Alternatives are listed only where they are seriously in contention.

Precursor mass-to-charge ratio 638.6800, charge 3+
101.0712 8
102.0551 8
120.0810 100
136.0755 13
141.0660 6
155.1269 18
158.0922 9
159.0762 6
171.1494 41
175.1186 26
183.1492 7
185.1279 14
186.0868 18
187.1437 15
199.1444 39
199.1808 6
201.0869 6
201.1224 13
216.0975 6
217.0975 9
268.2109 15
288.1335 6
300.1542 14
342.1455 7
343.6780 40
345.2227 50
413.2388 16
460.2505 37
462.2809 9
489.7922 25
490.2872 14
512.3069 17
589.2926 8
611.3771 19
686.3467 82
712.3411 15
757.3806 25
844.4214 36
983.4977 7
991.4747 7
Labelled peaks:
175.1186	y1
345.2227	y3
460.2505	y4
589.2926	y5
686.3467	y6
343.6780	y6++
757.3806	y7
844.4214	y8
991.4747	y9
199.1444	b2
512.3069	b5
611.3771	b6
158.0922	y1-NH3
171.1494	a2
141.0660	int(SA-H2O)
159.0762	int(SA)
185.1279	int(LA)
201.0869	int(AE)
300.1542	int(AEV)
413.2388	int(VLAE)
101.0712	Imm-Q
102.0551	Imm-E
120.0810	Imm-F
Candidate: VVLAEVIQAFSAPEN[Deamidated]AVR
Confidence in the match: near certain, 99%
Calculated monoisotopic mass: 1913.0258 Da | Precursor error: -4.0 ppm | Cleavages seen: 11 of 17 | Taxon: Homo sapiens | Order not shown by the fragments: L3-E5, I7-A9, A16-V17

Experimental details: This sample is of Homo sapiens origin. Sample details: material: prostate tissue, formalin-fixed paraffin-embedded; method: Super-SILAC spike-in standard, SAX fractionation, Q Exactive; extract: whole cell protein extract, FASP digest. The proteins were cleaved with trypsin. The fragmentation method was HCD.